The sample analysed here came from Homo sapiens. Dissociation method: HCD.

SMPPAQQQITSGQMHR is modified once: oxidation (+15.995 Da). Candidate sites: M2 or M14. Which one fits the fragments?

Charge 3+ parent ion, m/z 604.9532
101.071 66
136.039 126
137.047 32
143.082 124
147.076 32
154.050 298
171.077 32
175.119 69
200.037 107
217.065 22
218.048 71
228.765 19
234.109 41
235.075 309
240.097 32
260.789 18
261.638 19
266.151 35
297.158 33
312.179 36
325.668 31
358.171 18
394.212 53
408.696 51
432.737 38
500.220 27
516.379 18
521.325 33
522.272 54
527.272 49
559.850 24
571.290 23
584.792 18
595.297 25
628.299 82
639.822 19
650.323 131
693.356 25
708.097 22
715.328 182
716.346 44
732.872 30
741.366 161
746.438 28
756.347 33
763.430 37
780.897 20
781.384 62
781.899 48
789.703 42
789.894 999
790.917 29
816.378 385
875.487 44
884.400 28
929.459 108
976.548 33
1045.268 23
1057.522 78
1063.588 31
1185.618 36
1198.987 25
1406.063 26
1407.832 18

It sits on M2: SM(+15.99)PPAQQQITSGQMHR. The signal assigned to b_2 at 235.075, y_14++ at 789.894 and y_7 at 816.378 is compatible with M2 and not with M14.

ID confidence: firm, 99%
Fragment annotation:
* 101.07 = imm Q
* 171.08 = b_2-CH4SO
* 175.12 = y_1
* 217.07 = b_2-H2O
* 235.08 = b_2
* 266.15 = int(PPA)
* 297.16 = int(PAQ)
* 312.18 = y_2
* 358.17 = y_6++
* 394.21 = int(PPAQ)
* 408.70 = y_7++
* 500.22 = b_5
* 628.30 = y_5
* 650.32 = int(PPAQQQ)
* 715.33 = y_6
* 741.37 = y_13++
* 756.35 = b_7
* 780.90 = y_14-H2O++
* 781.38 = y_14-NH3++
* 789.89 = y_14++
* 816.38 = y_7
* 884.40 = b_8
* 929.46 = y_8
* 1057.52 = y_9